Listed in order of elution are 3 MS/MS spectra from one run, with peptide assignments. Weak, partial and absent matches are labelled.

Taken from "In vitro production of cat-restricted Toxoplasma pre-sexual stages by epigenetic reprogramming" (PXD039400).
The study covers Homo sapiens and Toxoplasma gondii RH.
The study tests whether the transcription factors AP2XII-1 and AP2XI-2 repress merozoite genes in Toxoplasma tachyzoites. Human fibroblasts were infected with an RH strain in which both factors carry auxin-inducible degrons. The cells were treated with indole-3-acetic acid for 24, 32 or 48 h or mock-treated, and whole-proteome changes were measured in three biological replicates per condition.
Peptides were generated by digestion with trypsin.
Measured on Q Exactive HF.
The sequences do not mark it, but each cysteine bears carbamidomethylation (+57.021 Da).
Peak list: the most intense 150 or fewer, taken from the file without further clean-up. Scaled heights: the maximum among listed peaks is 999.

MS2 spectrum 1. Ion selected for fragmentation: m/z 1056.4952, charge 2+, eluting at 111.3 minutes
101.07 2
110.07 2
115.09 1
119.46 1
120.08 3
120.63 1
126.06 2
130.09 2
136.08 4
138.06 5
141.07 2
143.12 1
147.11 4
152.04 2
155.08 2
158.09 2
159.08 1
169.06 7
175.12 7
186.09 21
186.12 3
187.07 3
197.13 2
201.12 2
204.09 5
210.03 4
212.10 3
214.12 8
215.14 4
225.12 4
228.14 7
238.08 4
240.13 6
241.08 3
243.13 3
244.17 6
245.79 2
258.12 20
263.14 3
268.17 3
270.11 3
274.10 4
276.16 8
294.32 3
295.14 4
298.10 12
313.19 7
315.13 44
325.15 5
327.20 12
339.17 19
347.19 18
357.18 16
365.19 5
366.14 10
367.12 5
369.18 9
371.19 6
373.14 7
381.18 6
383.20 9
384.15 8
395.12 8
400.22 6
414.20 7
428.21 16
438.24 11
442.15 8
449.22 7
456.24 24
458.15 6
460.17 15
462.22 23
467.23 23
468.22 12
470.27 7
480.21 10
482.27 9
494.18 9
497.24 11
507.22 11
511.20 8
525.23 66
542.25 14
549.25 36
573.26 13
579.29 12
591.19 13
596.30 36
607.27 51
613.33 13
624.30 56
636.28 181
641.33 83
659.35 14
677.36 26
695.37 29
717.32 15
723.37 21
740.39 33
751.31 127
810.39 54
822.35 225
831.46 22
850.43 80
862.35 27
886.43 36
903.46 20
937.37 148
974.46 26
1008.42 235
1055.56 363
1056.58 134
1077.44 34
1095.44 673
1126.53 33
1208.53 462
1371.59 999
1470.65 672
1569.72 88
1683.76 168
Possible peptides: {"GQELNVVYLSADADSSDAEK picked at isotope +1": "99%"}
Marked peaks: 101.07 [immonium Q], 130.09 [y(1)-NH3+], 136.08 [immonium Y], 141.07 [internal-SA-H2O], 147.11 [y(1)+], 158.09 [a(2)+], 159.08 [internal-SA], 169.06 [b(2)-NH3+], 186.09 [b(2)+], 186.12 [internal-NV-CO], 187.07 [internal-AD], 201.12 [internal-LS], 214.12 [internal-NV], 215.14 [internal-EL-CO], 225.12 [internal-EL-H2O], 228.14 [internal-LN], 243.13 [internal-EL], 263.14 [internal-VY], 276.16 [y(2)+], 298.10 [b(3)-NH3+], 313.19 [internal-NVV], 315.13 [b(3)+], 327.20 [internal-LNV], 339.17 [internal-ELN-H2O], 347.19 [y(3)+], 357.18 [internal-ELN], 371.19 [internal-QEL], 373.14 [internal-ADAD], 400.22 [a(4)+], 428.21 [b(4)+], 456.24 [internal-ELNV], 462.22 [y(4)+], 525.23 [b(5)-NH3+], 542.25 [b(5)+], 549.25 [y(5)+], 624.30 [b(6)-NH3+], 636.28 [y(6)+], 641.33 [b(6)+], 723.37 [b(7)-NH3+], 740.39 [b(7)+], 751.31 [y(7)+], 822.35 [y(8)+], 886.43 [b(8)-NH3+], 903.46 [b(8)+], 937.37 [y(9)+], 1008.42 [y(10)+], 1077.44 [y(11)-H2O+], 1095.44 [y(11)+], 1208.53 [y(12)+], 1371.59 [y(13)+], 1470.65 [y(14)+], 1569.72 [y(15)+], 1683.76 [y(16)+]

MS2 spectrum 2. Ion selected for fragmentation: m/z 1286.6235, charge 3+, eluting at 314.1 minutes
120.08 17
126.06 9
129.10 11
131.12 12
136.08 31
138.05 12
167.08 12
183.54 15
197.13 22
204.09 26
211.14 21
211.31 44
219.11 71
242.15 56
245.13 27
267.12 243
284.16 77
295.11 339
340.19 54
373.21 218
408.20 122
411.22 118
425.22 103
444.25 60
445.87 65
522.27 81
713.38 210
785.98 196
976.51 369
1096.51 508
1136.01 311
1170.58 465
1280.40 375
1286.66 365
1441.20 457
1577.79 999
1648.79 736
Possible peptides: {"YMLQPLEAYTFINPHCLDAPGIVDTEDFEQTVK picked at isotope +3": "55%"}
Marked peaks: 120.08 [immonium F], 129.10 [y(1)-H2O+], 136.08 [immonium Y], 211.14 [internal-PL], 242.15 [internal-LQ], 245.13 [internal-ML], 267.12 [a(2)+], 295.11 [b(2)+], 340.19 [internal-PLE], 408.20 [b(3)+], 411.22 [internal-PLEA], 1096.51 [y(9)+], 1577.79 [y(14)+], 1648.79 [y(15)+]

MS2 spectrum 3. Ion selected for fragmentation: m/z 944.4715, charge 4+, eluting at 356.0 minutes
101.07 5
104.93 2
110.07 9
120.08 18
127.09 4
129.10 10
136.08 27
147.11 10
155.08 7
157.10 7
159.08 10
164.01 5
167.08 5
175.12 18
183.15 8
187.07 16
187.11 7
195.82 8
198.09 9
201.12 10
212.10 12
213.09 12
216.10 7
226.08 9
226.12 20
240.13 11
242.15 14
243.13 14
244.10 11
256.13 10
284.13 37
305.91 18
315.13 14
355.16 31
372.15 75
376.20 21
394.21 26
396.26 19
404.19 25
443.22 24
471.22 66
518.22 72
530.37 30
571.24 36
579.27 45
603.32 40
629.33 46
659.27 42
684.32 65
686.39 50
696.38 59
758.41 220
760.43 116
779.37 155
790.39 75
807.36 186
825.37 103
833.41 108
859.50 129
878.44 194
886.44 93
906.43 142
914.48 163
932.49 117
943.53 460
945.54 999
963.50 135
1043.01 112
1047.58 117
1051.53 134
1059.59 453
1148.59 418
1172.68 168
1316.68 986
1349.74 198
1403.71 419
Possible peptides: {"DAQGVPDAAYISPQSEEILEEACQLLSVDDAALKK picked at isotope +1": "90%"}
Marked peaks: 101.07 [immonium Q], 129.10 [y(1)-H2O+], 136.08 [immonium Y], 147.11 [y(1)+], 159.08 [a(2)+], 187.07 [b(2)+], 284.13 [internal-PDA], 315.13 [b(3)+], 355.16 [internal-PDAA], 372.15 [b(4)+], 471.22 [b(5)+], 518.22 [internal-PDAAY], 530.37 [y(5)+], 571.24 [internal-PQSEE], 684.32 [internal-PQSEEI], 760.43 [y(7)+], 807.36 [b(9)-H2O+], 825.37 [b(9)+], 859.50 [y(8)+], 886.44 [y(16)-H2O++], 1059.59 [y(10)+], 1172.68 [y(11)+]